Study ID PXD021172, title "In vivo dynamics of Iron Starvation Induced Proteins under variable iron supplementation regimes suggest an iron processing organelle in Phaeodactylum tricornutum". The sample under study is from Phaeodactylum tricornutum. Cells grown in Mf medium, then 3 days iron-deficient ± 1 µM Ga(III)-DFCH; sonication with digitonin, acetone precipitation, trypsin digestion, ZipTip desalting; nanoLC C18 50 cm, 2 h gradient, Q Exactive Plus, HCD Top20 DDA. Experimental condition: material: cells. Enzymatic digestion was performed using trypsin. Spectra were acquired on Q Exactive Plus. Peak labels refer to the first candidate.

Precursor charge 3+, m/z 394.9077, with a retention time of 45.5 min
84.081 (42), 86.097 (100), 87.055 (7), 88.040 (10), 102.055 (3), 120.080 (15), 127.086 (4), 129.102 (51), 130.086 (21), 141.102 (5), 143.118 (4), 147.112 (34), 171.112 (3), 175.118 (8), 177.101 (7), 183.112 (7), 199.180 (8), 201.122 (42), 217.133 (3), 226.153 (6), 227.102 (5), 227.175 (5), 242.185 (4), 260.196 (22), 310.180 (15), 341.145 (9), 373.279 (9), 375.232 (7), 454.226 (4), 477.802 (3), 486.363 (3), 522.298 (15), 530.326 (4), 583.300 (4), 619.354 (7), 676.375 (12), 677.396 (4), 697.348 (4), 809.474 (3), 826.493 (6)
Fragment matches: immonium L/I 86.097; y1-H2O 129.102; a2 201.122; immonium K-NH3 84.081; y1 147.112; y2 260.196; y1-NH3 130.086; a1 88.040; y3 373.279; int. PEN 341.145; int. LL-CO 199.180; immonium N 87.055; int. KP 226.153; y7 826.493; int. PE 227.102; int. LL 227.175; y2-H2O 242.185; b6 697.348; b5 583.300; int. PENL 454.226; immonium E 102.055; y4 486.363; y7-NH3 809.474; y8²⁺ 477.802
Likeliest peptide: DLKPENLLLK
Reliability: confident, 99%
Molecular formula: C54H95N13O16 | Share of listed intensity explained: 77% | Bonds covered: 7 of 9 | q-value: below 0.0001 | Protein match: Protein kinase domain-containing protein (PTTT1_LOCUS46181, A0A8J9TCI0) | Location: 130-139 | Organism: Phaeodactylum tricornutum